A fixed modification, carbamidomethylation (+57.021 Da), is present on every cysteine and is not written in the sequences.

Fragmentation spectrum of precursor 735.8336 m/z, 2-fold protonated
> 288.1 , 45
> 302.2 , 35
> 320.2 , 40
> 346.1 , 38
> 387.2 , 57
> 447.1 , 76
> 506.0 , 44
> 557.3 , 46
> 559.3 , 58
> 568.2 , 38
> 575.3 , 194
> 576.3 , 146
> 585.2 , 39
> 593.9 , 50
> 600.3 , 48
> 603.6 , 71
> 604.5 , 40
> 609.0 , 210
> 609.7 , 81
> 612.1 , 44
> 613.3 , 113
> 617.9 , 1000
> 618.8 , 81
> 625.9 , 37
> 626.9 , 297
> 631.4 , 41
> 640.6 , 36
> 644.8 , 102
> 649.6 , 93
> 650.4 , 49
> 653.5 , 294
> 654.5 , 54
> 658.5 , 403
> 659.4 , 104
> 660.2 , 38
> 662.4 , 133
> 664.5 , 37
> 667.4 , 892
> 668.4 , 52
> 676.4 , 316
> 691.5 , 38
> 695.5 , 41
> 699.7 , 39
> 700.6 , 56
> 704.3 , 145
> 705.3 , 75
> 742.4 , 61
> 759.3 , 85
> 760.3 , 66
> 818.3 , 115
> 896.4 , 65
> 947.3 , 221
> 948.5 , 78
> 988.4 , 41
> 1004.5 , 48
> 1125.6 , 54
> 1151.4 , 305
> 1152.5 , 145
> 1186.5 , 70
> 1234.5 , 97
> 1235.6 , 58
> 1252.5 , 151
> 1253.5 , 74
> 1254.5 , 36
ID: SEETKENEGFTVT
Assignment confidence: near certain
Other contenders: none in contention
Mods: none
Chemical formula: C61H95N15O27
Calculated mass: 1469.6522 Da
Share of listed intensity explained: 58%
Cleavages seen: 10 of 12
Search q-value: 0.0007
Taxon: Homo sapiens
Observed mass: 1469.653 Da
Order not fixed by the main ion series: S1-E3
Peak annotations: 320.2 is y3 +TVT, 896.4 is y8, 1125.6 is y10 +TK, 346.1 is b3 +SEE, 447.1 is b4 +T, 575.3 is b5 +K, 704.3 is b6 +E, 818.3 is b7 +N, 947.3 is b8 +E, 1004.5 is b9 +G, 1151.4 is b10 +F, 1252.5 is b11 +T, 626.9 is b11(2+), 676.4 is b12(2+) +V, 557.3 is b5-H2O, 1234.5 is b11-H2O, 617.9 is b11-H2O(2+), 667.4 is b12-H2O(2+), 705.3 is b6 isotope, 948.5 is b8 isotope, 1152.5 is b10 isotope, 1253.5 is b11 isotope

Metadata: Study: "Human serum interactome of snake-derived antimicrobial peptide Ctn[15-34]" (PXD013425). The sample analysed here came from Homo sapiens. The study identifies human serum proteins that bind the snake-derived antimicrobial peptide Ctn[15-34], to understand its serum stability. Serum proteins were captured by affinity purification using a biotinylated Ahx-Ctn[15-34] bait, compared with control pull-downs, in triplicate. Sample conditions: material: serum; extract: affinity purification. Digestion was done with trypsin. Instrument: LTQ Orbitrap Velos; fragmentation: CID. MS2 resolution: low (0.5 m/z tolerance).